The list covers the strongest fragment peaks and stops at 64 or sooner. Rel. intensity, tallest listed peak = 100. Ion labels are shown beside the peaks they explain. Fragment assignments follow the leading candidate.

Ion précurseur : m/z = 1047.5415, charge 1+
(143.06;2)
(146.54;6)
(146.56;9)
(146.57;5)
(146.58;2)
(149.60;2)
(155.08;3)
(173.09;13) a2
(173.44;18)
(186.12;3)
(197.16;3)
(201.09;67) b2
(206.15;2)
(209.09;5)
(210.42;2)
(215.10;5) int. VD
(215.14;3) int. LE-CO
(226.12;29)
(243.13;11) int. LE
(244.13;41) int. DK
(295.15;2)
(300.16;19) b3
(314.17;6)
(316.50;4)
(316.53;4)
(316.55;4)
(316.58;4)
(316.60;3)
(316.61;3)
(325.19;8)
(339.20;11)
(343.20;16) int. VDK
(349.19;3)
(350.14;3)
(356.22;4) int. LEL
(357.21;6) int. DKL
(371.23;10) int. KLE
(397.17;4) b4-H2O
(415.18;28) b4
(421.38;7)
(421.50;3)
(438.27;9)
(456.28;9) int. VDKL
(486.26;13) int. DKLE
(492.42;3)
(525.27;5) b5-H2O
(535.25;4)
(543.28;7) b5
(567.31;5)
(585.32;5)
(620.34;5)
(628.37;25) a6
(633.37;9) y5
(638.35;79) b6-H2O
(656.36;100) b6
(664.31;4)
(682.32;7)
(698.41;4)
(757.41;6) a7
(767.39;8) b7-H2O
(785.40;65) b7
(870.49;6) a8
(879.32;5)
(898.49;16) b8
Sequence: AEVDKLELM, 99%
Modifications: none
Formula: C45H78N10O16S
Theoretical neutral mass: 1046.5318 Da
Matched intensity: 74%
Backbone bonds with an ion: 7 of 8
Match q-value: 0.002
Taxon: Homo sapiens
Residues the ladder does not order: A1-E2

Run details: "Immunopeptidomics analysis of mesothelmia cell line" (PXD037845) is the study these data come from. The biological material was derived from Homo sapiens. Data were acquired on peptides that had not been treated with a protease. Spectrometer: Orbitrap Fusion.